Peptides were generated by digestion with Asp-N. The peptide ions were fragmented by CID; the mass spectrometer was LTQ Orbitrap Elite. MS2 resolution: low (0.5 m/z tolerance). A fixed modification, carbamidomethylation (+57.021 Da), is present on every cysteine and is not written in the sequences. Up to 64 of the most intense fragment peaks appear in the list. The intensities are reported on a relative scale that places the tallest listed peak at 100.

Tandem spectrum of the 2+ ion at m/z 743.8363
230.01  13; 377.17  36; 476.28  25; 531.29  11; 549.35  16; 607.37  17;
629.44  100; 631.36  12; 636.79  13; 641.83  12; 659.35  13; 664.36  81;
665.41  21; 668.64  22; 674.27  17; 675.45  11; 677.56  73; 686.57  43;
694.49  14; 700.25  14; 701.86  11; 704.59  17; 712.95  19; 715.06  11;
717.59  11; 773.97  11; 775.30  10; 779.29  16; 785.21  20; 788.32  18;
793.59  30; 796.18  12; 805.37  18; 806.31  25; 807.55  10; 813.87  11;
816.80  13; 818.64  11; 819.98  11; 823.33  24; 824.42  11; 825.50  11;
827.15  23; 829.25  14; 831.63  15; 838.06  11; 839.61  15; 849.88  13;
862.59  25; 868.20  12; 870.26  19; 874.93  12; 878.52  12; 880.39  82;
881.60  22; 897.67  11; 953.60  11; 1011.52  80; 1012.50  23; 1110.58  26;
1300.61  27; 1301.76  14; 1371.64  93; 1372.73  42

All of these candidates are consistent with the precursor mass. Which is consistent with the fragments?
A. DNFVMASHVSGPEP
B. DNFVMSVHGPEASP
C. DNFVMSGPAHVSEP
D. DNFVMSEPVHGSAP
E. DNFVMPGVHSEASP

DNFVMSEPVHGSAP (D).

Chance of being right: 0.98
Peak identities: 230.01 b2 | 377.17 b3 | 476.28 b4 | 549.35 y6-H2O | 607.37 b5 | 629.44 y12 2+ | 664.36 y7 | 665.41 y7 isotope | 677.56 y13-H2O 2+ or b13-H2O 2+ | 686.57 y13 2+ or b13 2+ | 805.37 b7-H2O | 806.31 b7-NH3 | 823.33 b7 | 824.42 b7 isotope | 880.39 y9 | 1011.52 y10 | 1012.50 y10 isotope | 1110.58 y11 | 1300.61 b12 | 1301.76 b12 isotope | 1371.64 y13 | 1372.73 y13 isotope